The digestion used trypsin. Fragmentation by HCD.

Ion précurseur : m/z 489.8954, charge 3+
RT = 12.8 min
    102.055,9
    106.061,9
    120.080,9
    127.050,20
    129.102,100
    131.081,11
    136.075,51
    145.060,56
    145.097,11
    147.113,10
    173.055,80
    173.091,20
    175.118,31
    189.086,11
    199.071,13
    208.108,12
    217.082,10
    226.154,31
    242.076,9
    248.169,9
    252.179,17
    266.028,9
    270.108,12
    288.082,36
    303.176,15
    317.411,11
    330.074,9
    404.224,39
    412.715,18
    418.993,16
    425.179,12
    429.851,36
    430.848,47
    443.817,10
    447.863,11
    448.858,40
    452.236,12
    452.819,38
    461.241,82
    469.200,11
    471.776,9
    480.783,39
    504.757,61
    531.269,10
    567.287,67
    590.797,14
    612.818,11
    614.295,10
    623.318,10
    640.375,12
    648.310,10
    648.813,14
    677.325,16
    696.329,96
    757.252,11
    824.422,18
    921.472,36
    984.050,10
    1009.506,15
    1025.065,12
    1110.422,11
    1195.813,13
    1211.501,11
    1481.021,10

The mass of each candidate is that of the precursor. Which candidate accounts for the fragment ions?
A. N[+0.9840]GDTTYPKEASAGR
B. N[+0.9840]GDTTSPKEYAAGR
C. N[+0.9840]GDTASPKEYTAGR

(C)

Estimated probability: 0.99
Peaks accounted for: E immonium at 102.055 | Y immonium at 136.075 | a2+ at 145.060 | internal-TA-CO at 145.097 | b2+ at 173.055 | internal-TA at 173.091 | y1+ at 175.118 | internal-DT-CO at 189.086 | internal-DT-H2O at 199.071 | internal-DT at 217.082 | internal-PK at 226.154 | b3+ at 288.082 | y3+ at 303.176 | y4+ at 404.224 | y7++ at 412.715 | y8-H2O++ at 452.236 | y8++ at 461.241 | y9++ at 504.757 | y10-H2O++ at 531.269 | y5+ at 567.287 | y11++ at 590.797 | y12++ at 648.310 | y12++ M+1 at 648.813 | y6+ at 696.329 | y7+ at 824.422 | y8+ at 921.472